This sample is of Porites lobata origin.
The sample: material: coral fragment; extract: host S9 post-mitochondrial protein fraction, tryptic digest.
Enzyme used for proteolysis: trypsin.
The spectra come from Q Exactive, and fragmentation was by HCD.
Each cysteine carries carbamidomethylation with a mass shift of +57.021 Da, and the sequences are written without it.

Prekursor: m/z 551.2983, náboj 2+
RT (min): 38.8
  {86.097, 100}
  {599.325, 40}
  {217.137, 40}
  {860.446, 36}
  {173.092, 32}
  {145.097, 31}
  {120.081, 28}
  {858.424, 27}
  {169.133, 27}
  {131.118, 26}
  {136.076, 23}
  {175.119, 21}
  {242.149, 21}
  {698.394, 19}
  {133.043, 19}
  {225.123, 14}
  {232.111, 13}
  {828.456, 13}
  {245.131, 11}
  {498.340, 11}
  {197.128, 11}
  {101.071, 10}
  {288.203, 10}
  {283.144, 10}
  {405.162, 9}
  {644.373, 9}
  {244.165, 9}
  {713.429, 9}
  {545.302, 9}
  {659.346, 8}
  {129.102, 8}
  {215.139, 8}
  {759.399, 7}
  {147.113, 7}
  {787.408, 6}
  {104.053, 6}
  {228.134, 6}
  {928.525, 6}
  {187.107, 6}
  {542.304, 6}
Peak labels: 86.10 immonium L/I | 101.07 immonium Q | 175.12 y1 | 225.12 b2-NH3 | 242.15 b2 | 288.20 y2 | 545.30 y4 | 644.37 y5 | 759.40 y6 | 860.45 y7
Shortlist:
* LQTDVQELR 0.99
Modifications: none | Molecular formula: C46H80N14O17 | Precursor mass error: -0.5 ppm | Explained intensity: 33% | Bond coverage: 6 of 8 | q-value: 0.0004 | From protein: IST1 homolog (PLOB_00027249, A0ABN8NRA8) | Precursor neutral mass: 1100.582 Da | Residues the ladder does not order: L1-Q2, Q6-E7
Looks chimeric with: IMCVGGPNVR, 2+, precursor 551.78. Ions: 245.13 b2 | 405.16 b3 | 542.30 y5 | 599.33 y6 | 698.39 y7 | 858.42 y8